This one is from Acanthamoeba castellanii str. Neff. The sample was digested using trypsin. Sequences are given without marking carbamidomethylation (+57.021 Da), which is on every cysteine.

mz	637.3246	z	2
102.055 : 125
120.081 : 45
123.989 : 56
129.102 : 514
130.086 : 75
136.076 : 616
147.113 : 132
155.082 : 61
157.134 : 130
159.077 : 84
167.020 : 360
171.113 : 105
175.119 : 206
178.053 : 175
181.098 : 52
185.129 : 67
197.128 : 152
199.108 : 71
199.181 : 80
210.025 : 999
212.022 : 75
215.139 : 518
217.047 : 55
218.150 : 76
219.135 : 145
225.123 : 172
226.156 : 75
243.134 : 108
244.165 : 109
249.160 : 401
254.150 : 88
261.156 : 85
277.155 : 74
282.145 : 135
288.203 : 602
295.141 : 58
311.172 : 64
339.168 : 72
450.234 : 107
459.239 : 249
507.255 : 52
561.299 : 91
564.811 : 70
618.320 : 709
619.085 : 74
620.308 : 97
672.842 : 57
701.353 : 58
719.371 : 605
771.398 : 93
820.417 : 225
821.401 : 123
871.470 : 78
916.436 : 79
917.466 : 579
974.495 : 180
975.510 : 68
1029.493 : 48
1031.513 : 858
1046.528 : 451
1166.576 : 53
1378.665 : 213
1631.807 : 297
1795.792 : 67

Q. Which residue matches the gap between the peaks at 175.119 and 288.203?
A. A residue mass of 113.084, that of leucine or isoleucine (L/I), matches the observed gap of 113.084.

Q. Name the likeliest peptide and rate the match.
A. ELGGPTTGTGDLR
ID confidence: very high, 99%

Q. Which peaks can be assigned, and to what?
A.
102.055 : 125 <a1>
120.081 : 45 <?>
123.989 : 56 <?>
129.102 : 514 <?>
130.086 : 75 <?>
136.076 : 616 <?>
147.113 : 132 <?>
155.082 : 61 <int GP>
157.134 : 130 <?>
159.077 : 84 <int TG>
167.020 : 360 <?>
171.113 : 105 <int LG>
175.119 : 206 <y1>
178.053 : 175 <?>
181.098 : 52 <int PT-H2O>
185.129 : 67 <?>
197.128 : 152 <?>
199.108 : 71 <int PT>
199.181 : 80 <?>
210.025 : 999 <?>
212.022 : 75 <?>
215.139 : 518 <a2>
217.047 : 55 <?>
218.150 : 76 <?>
219.135 : 145 <?>
225.123 : 172 <b2-H2O>
226.156 : 75 <?>
243.134 : 108 <b2>
244.165 : 109 <?>
249.160 : 401 <?>
254.150 : 88 <?>
261.156 : 85 <?>
277.155 : 74 <?>
282.145 : 135 <b3-H2O>
288.203 : 602 <y2>
295.141 : 58 <?>
311.172 : 64 <?>
339.168 : 72 <b4-H2O>
450.234 : 107 <y9-H2O²⁺>
459.239 : 249 <y9²⁺>
507.255 : 52 <y11-H2O²⁺>
561.299 : 91 <y5>
564.811 : 70 <?>
618.320 : 709 <y6>
619.085 : 74 <?>
620.308 : 97 <?>
672.842 : 57 <?>
701.353 : 58 <y7-H2O>
719.371 : 605 <y7>
771.398 : 93 <?>
820.417 : 225 <y8>
821.401 : 123 <?>
871.470 : 78 <?>
916.436 : 79 <?>
917.466 : 579 <y9>
974.495 : 180 <y10>
975.510 : 68 <?>
1029.493 : 48 <?>
1031.513 : 858 <y11>
1046.528 : 451 <?>
1166.576 : 53 <?>
1378.665 : 213 <?>
1631.807 : 297 <?>
1795.792 : 67 <?>

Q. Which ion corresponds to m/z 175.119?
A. mz=175.119; ion=y1; description=the last residue (R), charge 1+